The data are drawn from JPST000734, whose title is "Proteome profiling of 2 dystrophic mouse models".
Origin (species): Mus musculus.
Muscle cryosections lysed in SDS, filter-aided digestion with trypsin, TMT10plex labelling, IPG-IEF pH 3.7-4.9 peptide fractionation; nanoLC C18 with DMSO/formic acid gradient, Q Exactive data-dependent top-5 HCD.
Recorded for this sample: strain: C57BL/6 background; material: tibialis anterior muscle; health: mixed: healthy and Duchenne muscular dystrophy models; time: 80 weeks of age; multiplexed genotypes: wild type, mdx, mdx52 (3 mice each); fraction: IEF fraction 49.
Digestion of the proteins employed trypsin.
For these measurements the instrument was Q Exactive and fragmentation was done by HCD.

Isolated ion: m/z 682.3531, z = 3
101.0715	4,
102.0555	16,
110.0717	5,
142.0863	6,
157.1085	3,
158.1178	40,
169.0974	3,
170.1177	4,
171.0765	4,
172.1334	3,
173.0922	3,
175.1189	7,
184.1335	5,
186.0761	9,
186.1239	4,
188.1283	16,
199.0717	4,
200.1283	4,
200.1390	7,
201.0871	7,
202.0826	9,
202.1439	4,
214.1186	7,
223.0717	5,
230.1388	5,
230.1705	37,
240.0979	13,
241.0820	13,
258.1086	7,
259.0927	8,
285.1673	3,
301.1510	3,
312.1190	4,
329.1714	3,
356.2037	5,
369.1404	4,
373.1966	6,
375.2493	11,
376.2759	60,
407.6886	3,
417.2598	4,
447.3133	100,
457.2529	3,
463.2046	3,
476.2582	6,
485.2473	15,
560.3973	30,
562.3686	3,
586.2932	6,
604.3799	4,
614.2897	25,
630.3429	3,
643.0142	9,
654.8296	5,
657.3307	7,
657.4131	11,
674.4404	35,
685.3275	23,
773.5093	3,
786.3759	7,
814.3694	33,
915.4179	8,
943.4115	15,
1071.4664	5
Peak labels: y1 +K[TMT6plex] 376.2759, y2 +A 447.3133, y3 +L 560.3973, y4 +N 674.4404, y5 +V 773.5093, b2 +RQ 285.1673, b3 +A 356.2037, b4 +E 485.2473, b5 +E 614.2897, b6 +A 685.3275, b7 +E 814.3694, b7^2+ 407.6886, b8 +E 943.4115, b9 +Q 1071.4664, y4-17 657.4131, b8-18^2+ 463.2046, a4 457.2529, a5 586.2932, a6 657.3307, a7 786.3759, a8 915.4179, AE-28 internal 173.0922, NV-28 internal 186.1239, AE internal 201.0871, SN internal 202.0826, NV internal 214.1186, EQ-18 internal 240.0979, EE-18 internal 241.0820, EQ internal 258.1086, EE internal 259.0927, SNV internal 301.1510, imm Q 101.0715, imm E 102.0555, cleaved tag 230.1705
ID: RQAEEAEEQSNVNLAK[TMT6plex]
Certainty: near certain
Could also be: none
Chemical formula: C81[13C]4H142N25[15N]O32; Monoisotopic mass: 2044.0388 Da; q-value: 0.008; Order not shown by the fragments: R1-Q2, S10-N11